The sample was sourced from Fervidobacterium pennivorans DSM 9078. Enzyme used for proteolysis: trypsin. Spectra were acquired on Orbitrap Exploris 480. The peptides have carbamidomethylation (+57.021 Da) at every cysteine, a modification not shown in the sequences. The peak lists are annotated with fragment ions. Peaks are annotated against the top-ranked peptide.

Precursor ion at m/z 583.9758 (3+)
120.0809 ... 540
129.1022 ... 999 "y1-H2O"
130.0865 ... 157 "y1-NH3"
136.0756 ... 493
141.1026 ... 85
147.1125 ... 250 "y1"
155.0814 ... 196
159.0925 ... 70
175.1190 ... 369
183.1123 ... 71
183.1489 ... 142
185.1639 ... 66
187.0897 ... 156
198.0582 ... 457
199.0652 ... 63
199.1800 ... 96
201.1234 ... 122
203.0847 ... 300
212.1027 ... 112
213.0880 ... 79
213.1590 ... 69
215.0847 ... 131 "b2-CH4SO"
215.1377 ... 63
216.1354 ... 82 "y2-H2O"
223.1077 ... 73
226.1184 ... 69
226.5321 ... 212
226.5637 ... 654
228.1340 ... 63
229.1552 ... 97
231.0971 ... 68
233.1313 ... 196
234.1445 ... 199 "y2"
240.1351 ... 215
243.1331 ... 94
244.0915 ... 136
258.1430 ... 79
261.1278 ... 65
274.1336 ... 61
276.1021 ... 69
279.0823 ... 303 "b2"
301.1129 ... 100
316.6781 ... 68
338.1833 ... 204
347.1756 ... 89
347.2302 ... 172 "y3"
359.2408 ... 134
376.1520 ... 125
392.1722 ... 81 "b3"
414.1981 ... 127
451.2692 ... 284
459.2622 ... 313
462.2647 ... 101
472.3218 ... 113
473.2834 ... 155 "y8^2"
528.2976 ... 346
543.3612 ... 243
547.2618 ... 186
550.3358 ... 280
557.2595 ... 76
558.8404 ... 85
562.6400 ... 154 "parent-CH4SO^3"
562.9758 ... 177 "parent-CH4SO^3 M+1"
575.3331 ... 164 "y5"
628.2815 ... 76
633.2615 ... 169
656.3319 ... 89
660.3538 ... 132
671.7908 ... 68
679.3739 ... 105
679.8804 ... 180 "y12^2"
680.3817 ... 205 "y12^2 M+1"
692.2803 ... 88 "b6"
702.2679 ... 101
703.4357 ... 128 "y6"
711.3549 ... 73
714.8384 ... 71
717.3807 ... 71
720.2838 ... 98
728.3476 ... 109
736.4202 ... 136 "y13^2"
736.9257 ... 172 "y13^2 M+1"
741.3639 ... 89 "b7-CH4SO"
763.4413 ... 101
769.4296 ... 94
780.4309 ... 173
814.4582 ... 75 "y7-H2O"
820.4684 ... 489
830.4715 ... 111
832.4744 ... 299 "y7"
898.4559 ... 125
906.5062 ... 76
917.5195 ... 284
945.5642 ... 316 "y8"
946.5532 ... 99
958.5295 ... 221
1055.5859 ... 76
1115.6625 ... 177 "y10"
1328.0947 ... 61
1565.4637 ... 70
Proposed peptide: M[+15.9949]MINEGLLEKLDLSK
Assignment confidence: 0.60
Lower-ranked matches: MM[+15.9949]INEGLLEKLDLSK, 0.35
The peaks do not settle the modification site.
Protein's organism: Fervidobacterium pennivorans
Measured neutral mass: 1748.906 Da